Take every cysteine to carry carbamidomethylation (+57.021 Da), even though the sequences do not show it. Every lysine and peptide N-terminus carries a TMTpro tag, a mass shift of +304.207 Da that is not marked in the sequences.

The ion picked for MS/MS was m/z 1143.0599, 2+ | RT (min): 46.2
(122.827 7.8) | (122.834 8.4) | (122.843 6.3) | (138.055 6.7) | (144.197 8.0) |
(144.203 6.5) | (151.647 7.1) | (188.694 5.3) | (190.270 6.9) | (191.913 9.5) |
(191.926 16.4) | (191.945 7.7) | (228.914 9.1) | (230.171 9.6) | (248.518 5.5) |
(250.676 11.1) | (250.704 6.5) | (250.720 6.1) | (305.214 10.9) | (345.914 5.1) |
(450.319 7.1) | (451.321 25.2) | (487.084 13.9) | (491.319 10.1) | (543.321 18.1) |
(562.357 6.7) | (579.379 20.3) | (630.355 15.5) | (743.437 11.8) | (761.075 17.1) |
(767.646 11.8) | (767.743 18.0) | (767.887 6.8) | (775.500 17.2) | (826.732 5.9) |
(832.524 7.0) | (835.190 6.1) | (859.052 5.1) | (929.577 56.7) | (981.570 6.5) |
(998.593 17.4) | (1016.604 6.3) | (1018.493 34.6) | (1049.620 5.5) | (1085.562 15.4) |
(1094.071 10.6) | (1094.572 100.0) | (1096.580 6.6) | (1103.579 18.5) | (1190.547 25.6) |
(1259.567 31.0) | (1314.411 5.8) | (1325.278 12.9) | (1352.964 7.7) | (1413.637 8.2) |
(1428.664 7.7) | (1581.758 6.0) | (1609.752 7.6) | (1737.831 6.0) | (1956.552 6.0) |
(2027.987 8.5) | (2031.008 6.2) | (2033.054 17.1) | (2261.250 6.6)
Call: THSLCNGDS[Phospho]PGPVQK (very strong, 99%)
Modified residues: phosphorylation on S9
Formula: C81[13C]14H156N23[15N]4O33PS
Theoretical neutral mass: 2284.1168 Da
Explained intensity: 27%
Backbone bonds with an ion: 9 of 14
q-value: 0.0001
Species: Mus musculus
Precursor neutral mass: 2284.105 Da
Stretches of unproven order: T1-H2, C5-D8, P12-V13
Ions assigned: intact tag at 305.214; y1 at 451.321; b2 at 543.321; y2-17 at 562.357; y2 at 579.379; b3 at 630.355; b4 at 743.437; y4 at 775.500; y5 at 832.524; y6 at 929.577; y7-98 at 998.593; precursor-98^2 at 1094.071; y7 at 1096.580

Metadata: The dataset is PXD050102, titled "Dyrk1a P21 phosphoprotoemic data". The sample is from Mus musculus. Sample conditions: material: whole brain; time: postnatal day 21; extract: phosphopeptide immunoaffinity enrichment. Protein digestion was performed with trypsin. Fragmentation by HCD; spectra measured on Orbitrap Fusion.